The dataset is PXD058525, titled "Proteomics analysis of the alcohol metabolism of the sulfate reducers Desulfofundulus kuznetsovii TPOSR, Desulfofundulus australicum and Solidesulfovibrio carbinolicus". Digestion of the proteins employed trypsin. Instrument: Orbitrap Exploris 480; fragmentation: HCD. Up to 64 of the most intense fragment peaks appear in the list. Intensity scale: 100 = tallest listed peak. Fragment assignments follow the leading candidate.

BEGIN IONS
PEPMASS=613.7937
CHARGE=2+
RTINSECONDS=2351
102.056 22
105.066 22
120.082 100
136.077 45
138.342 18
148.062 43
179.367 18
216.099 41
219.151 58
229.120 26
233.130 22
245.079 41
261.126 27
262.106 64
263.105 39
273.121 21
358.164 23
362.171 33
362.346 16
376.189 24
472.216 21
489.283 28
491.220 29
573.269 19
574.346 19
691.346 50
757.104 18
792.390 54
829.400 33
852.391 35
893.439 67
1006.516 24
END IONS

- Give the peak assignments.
  148.062 (y1 +E), 262.106 (y2 +N), 216.099 (b2 +SQ), 273.121 (b3 +G), 491.220 (b5 +FA), 852.391 (b8 +VFD), 245.079 (y2-NH3), 358.164 (y3-NH3), 573.269 (b6-NH3), 362.171 (int VFD), 376.189 (int FDL), 102.056 (imm(E)), 120.082 (imm(F))

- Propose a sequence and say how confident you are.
  SQGFAVFDLNE
Confidence: confident
Other possibilities: n/a

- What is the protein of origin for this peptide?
  GDP-mannose 4,6-dehydratase (gmd, A0A4P6HLG2, Solidesulfovibrio carbinolicus), residues 353 to 363.